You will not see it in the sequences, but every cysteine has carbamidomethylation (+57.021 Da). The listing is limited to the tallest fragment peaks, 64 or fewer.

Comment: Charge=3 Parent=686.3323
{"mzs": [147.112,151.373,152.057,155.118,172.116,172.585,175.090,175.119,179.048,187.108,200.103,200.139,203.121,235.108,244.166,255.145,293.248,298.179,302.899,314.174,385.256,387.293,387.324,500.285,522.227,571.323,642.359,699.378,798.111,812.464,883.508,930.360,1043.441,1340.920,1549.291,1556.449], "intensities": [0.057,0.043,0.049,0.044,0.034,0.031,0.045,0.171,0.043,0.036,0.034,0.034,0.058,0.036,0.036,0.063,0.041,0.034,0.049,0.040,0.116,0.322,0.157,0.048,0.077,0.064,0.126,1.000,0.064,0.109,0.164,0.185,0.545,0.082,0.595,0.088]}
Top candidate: EWMHASMGIMALGAADIPR (prob. 0.99)
Modified residues: none; Precursor error: +2.8 ppm; Bonds covered: 10 of 18; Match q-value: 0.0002; Observed mass: 2055.975 Da
Explained peaks: 175.119 -> y1 | 200.103 -> internal GAA | 255.145 -> y2-NH3 | 385.256 -> y3 | 500.285 -> y4 | 522.227 -> b9++ | 571.323 -> y5 | 642.359 -> y6 | 699.378 -> y7 | 812.464 -> y8 | 883.508 -> y9 | 930.360 -> b8 | 1043.441 -> b9

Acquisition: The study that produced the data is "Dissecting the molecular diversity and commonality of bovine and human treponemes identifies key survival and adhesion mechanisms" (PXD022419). Digestion was done with trypsin. MS used: Q Exactive.